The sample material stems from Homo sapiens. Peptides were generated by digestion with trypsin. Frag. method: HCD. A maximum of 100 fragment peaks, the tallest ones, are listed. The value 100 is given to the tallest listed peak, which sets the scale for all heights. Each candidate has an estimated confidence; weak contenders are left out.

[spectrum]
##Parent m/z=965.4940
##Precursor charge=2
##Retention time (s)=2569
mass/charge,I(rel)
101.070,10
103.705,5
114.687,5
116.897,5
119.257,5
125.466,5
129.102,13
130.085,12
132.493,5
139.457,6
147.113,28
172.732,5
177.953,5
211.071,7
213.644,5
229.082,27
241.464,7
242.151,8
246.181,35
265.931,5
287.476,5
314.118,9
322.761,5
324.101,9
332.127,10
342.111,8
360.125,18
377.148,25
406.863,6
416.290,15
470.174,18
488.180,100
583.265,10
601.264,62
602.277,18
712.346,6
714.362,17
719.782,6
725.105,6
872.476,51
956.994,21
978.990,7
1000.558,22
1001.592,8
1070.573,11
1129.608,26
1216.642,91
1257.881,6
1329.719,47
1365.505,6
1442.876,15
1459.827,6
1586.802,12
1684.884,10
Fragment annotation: y1 at 147.113 | y2 at 246.181 | y4 at 416.290 | y8 at 872.476 | y9 at 1000.558 | y10 at 1129.608 | y11 at 1216.642 | y12 at 1329.719 | b2 at 229.082 | b3 at 360.125 | b4 at 488.180 | b5 at 601.264 | y1-18 at 129.102 | y1-17 at 130.085 | y15-17 at 1684.884 | b2-18 at 211.071 | b3-18 at 342.111 | b4-18 at 470.174 | a3 at 332.127 | precursor-17^2+ at 956.994 | int(QL) at 242.151 | imm Q at 101.070
Peptide call: [+42.0106]-EGMQLISEKPETEAVVK (confidence 0.99)
PTMs: acetylation on the N-terminus
Molecular formula: C83H140N20O30S
Precursor mass error: -1.6 ppm
Intensity explained: 72%
Cleavages seen: 11 of 16
From protein: Spectrin beta chain, non-erythrocytic 1 (SPTBN1, Q01082)
Residues: 1336-1352
Precursor neutral mass: 1928.973 Da